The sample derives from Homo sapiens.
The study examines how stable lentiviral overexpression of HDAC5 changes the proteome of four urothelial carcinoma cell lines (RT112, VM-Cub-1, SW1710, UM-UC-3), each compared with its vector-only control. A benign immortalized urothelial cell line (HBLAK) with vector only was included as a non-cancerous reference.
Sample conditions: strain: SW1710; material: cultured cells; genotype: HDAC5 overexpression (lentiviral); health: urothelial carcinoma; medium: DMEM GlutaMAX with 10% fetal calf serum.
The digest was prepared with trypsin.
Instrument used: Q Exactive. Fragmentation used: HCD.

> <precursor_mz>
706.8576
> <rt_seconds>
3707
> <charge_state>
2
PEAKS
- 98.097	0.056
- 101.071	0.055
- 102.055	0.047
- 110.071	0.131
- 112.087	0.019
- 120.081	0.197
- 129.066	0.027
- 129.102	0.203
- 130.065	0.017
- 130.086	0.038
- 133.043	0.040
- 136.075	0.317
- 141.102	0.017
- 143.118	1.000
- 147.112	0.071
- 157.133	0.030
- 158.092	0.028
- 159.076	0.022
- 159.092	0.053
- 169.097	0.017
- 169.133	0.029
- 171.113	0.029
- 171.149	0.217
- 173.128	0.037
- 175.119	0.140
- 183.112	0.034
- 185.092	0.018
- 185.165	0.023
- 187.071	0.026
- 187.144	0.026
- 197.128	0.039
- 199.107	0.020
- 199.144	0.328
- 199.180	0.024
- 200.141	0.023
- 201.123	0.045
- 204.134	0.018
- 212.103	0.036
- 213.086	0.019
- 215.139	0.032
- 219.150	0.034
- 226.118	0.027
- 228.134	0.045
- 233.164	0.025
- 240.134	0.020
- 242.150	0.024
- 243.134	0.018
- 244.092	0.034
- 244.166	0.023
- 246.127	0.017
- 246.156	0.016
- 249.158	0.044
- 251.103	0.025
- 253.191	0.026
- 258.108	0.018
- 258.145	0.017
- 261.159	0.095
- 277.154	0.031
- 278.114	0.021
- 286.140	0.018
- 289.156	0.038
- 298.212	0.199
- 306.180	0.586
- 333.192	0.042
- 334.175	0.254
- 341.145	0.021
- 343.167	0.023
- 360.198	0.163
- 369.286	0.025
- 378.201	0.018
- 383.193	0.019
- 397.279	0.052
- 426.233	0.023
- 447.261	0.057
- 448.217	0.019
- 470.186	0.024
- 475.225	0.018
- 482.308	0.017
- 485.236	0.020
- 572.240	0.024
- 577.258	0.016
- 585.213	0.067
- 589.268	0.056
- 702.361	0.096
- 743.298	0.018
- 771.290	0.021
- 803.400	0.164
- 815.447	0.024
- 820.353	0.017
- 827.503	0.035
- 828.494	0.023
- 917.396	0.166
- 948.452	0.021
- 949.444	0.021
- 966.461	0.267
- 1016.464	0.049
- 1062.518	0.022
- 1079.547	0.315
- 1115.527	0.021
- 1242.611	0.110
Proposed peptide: [+57.0215]-IYLYTLNDNAR (prob. 85%); something unlisted (prob. 15%)
Mods: carbamidomethylation on the N-terminus
Theoretical neutral mass: 1411.7096 Da
Precursor error: -6.3 ppm
Backbone bonds with an ion: 9 of 10
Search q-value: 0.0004
Protein match: Fibronectin (FN1, P02751)
Protein positions: 1972-1982
Organism: Homo sapiens
Neutral mass: 1411.701 Da
Order taken from the database: T5-L6
Peaks accounted for: 175.119 is y1+ | 246.156 is y2+ | 360.198 is y3+ | 475.225 is y4+ | 589.268 is y5+ | 803.400 is y7+ | 966.461 is y8+ | 1079.547 is y9+ | 1242.611 is y10+ | 171.113 is b1+ | 334.175 is b2+ | 447.261 is b3+ | 158.092 is y1-NH3+ | 572.240 is y5-NH3+ | 948.452 is y8-H2O+ | 949.444 is y8-NH3+ | 1062.518 is y9-NH3+ | 143.118 is a1+ | 306.180 is a2+ | 187.144 is TL-CO internal | 197.128 is TL-H2O internal | 215.139 is TL internal | 228.134 is LN internal | 249.158 is YL-CO internal | 277.154 is YL internal | 378.201 is LYT internal | 112.087 is Imm-R-NH3 | 136.075 is Imm-Y